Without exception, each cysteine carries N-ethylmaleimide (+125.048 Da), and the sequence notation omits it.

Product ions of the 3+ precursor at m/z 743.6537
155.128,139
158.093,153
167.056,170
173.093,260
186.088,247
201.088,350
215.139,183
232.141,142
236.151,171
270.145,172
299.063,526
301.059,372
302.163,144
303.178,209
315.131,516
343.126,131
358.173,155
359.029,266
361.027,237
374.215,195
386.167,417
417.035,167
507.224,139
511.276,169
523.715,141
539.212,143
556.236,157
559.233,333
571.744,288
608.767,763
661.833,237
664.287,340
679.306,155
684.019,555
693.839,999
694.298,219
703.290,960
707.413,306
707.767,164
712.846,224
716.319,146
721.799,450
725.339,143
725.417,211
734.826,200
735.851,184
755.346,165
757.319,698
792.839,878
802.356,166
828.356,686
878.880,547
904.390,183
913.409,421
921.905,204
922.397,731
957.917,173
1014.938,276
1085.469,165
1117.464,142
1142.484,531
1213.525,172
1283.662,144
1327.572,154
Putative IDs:
  AENASTAAAN(+0.98)NAGGDSAEDHAAGR (95%)
Modified residues: deamidation on N10
Chemical formula: C85H133N31O40
Source protein: Aspartate--tRNA ligase, cytoplasmic (AspRS, Q7K0E6)
Species: Drosophila melanogaster
Stretches of unproven order: A1-E2, G14-D15, S16-A17, E18-D19, G23-R24
Fragment matches: 158.093 -> y1-NH3, 173.093 -> a2, 186.088 -> internal NA, 201.088 -> b2, 232.141 -> y2, 303.178 -> y3, 315.131 -> b3, 358.173 -> a4, 374.215 -> y4, 386.167 -> b4, 511.276 -> y5, 556.236 -> b6-H2O, 571.744 -> y12²⁺, 664.287 -> y14²⁺, 716.319 -> b8, 721.799 -> y15²⁺, 755.346 -> y7, 757.319 -> y16²⁺, 792.839 -> y17²⁺, 828.356 -> y18²⁺, 878.880 -> y19²⁺, 913.409 -> y9, 922.397 -> y20²⁺, 957.917 -> y21²⁺, 1014.938 -> y22²⁺, 1085.469 -> y11, 1142.484 -> y12, 1213.525 -> y13, 1327.572 -> y14

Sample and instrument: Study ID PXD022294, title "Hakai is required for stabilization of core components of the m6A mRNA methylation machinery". Sample: Drosophila melanogaster. The sample: strain: S2R+; material: cells; silac mix: Hakai knockdown (heavy) vs lacZ control knockdown (light), forward. Digestion was done with trypsin. For these measurements the instrument was Q Exactive Plus and fragmentation was done by HCD.